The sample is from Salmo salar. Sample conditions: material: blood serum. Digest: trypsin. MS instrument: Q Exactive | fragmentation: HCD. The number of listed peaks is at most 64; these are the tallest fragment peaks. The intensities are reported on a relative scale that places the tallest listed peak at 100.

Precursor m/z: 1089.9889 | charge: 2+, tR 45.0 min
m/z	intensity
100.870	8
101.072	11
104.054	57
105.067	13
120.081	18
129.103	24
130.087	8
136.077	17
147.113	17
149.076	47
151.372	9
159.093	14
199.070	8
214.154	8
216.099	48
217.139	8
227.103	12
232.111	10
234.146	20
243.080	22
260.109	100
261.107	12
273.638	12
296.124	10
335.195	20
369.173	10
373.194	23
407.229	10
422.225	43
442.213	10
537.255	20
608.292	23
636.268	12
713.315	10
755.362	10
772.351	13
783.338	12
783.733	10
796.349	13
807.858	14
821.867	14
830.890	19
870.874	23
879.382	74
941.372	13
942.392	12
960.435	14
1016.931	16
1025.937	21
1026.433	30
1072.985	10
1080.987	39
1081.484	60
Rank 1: MQLSQSLDNLQQFADSTSK with a potassium ion in place of a proton (+37.956 Da) (unlocalised)
Match confidence: probable, 90%
Lower-ranked matches: none
Precursor neutral mass: 2177.963 Da
Peak identities: {"101.07": "Imm-Q", "104.05": "Imm-M", "120.08": "Imm-F", "129.10": "y1-H2O", "130.09": "y1-NH3", "147.11": "y1", "216.10": "int. SQ", "232.11": "a2", "234.15": "y2", "243.08": "b2-NH3", "260.11": "b2", "335.20": "y3", "373.19": "b3", "422.23": "y4", "442.21": "b4-H2O", "537.26": "y5", "608.29": "y6", "755.36": "y7", "796.35": "y14 2+", "941.37": "b8", "960.44": "y17 2+", "1080.99": "p-H2O 2+", "1081.48": "p-NH3 2+"}